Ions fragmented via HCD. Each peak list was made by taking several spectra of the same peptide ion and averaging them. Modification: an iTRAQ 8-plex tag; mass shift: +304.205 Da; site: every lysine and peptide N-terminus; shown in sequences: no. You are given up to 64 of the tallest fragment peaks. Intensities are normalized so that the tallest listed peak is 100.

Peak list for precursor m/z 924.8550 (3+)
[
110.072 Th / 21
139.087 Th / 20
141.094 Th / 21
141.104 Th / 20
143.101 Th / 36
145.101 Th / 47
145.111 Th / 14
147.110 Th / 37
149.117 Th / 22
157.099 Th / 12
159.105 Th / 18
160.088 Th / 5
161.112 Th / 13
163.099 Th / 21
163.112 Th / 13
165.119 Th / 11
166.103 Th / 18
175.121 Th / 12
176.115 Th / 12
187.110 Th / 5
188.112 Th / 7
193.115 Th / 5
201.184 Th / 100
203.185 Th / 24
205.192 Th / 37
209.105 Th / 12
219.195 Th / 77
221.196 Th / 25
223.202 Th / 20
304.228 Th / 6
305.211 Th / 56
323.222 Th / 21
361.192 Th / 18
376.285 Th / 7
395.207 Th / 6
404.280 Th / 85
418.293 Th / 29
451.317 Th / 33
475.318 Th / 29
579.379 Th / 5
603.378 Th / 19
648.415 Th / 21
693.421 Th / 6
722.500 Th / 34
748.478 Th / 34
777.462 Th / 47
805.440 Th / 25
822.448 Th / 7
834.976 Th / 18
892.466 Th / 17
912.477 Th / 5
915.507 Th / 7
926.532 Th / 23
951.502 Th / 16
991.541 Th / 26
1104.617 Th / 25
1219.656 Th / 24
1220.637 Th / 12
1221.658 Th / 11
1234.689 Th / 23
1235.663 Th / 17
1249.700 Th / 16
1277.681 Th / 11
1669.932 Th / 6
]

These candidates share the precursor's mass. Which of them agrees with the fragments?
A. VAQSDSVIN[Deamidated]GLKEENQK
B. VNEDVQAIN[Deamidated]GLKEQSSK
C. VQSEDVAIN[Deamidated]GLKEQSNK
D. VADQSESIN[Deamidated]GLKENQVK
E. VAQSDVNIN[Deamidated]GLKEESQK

Option A, VAQSDSVIN[Deamidated]GLKEENQK.

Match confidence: firm
Annotation: whole tag at 305.21, a1 at 376.29, b1 at 404.28, y1 at 451.32, b2 at 475.32, y2 at 579.38, b3 at 603.38, y3 at 693.42, y8++ at 777.46, b5 at 805.44, y9++ at 834.98, b6 at 892.47, y5 at 951.50, b7 at 991.54, b8 at 1104.62, b9 at 1219.66